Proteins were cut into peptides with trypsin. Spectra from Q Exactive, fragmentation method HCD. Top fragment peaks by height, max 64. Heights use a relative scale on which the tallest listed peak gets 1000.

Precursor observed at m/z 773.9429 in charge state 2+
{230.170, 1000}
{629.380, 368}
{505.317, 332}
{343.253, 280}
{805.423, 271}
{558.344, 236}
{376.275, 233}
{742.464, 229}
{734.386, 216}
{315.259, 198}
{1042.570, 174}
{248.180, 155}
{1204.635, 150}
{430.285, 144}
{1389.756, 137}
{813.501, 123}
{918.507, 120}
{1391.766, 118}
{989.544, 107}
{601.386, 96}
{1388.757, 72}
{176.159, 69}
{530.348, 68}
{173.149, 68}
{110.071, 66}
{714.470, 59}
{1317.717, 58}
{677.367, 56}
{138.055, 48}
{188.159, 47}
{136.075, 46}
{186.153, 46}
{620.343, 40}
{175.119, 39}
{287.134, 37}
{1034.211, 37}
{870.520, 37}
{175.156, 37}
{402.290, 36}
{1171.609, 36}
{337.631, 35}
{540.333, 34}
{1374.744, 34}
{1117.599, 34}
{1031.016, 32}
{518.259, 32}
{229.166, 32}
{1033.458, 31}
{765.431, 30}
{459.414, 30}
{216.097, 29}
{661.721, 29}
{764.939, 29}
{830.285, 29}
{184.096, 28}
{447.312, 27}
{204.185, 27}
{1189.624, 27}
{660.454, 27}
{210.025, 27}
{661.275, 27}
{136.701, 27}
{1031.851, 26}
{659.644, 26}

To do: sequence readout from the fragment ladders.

The precursor at m/z 773.9429, charge 2+, has a neutral mass of 1545.871 Da.

y series, read from the C-terminus, starting from water plus a proton (19.018):
y1 376.275: +357.257 = K(+229.16)
y2 505.317: +129.042 = E
y3 620.343: +115.026 = D
y4 677.367: +57.024 = G
y5 734.386: +57.019 = G
y6 805.423: +71.037 = A
y7 918.507: +113.084 = L/I
y8 989.544: +71.037 = A
y9 1117.599: +128.055 = Q
y10 1204.635: +87.036 = S
Between the last y ion and the whole peptide (MH+): 342.24 = L/I with the terminal +229.16

Stepping through the b ions from the N-terminus, beginning from a proton (1.007):
b1 343.253: +342.246 = L/I with the terminal +229.16
b2 430.285: +87.032 = S
b3 558.344: +128.059 = Q
b4 629.380: +71.036 = A
b5 742.464: +113.084 = L/I
b6 813.501: +71.037 = A
b7 870.520: +57.019 = G
b9 1042.570: +172.050 = tentatively D + G, order unknown
b10 1171.609: +129.039 = E
From the last b ion to the whole peptide (MH+ - H2O): 357.26 = K(+229.16)

The matching sequence is (+229.16)-LSQAIAGGDEK(+229.16), which has a calculated mass of 1545.877 Da. The mass differences alone cannot distinguish L from I.

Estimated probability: 99%
Annotated peaks:
216.10,internal-SQ
230.17,whole tag
287.13,internal-SQA
315.26,a1
343.25,b1
376.28,y1
402.29,a2
430.29,b2
505.32,y2
530.35,a3
540.33,b3-18
558.34,b3
601.39,a4
620.34,y3
629.38,b4
677.37,y4
714.47,a5
734.39,y5
742.46,b5
764.94,prec-18^2+
765.43,prec-17^2+
805.42,y6
813.50,b6
870.52,b7
918.51,y7
989.54,y8
1042.57,b9
1117.60,y9
1171.61,b10
1204.64,y10